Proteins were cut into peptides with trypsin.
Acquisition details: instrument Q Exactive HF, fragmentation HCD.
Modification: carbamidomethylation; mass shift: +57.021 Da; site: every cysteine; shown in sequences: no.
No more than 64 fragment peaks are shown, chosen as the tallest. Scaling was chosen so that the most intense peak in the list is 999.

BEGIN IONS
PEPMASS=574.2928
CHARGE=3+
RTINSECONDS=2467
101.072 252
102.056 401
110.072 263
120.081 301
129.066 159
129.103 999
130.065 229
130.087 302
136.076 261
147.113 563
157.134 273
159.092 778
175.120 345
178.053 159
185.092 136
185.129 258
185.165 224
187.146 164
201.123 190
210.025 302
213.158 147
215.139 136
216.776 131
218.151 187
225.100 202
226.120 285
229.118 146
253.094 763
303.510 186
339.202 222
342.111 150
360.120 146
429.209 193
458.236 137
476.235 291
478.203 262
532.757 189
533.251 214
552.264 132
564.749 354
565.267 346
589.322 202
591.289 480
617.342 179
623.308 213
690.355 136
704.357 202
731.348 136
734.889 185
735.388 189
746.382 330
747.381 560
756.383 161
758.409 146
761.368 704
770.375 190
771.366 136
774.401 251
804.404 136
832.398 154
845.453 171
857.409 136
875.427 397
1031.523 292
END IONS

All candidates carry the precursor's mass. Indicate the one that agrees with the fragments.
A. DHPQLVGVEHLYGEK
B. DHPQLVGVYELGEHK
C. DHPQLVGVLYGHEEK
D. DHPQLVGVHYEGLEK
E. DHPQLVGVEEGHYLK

E

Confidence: confident
Matched peaks: {"101.072": "Q immonium", "102.056": "E immonium", "110.072": "H immonium", "129.103": "y1-H2O", "130.087": "y1-NH3", "136.076": "Y immonium", "147.113": "y1", "225.100": "a2", "253.094": "b2", "339.202": "internal PQL", "429.209": "y7-H2O^2", "478.203": "b4", "591.289": "b5", "617.342": "y5", "690.355": "b6", "731.348": "b13^2", "734.889": "y13^2", "735.388": "y13^2 M+1", "746.382": "y6", "747.381": "b7", "857.409": "y7-H2O", "875.427": "y7", "1031.523": "y9"}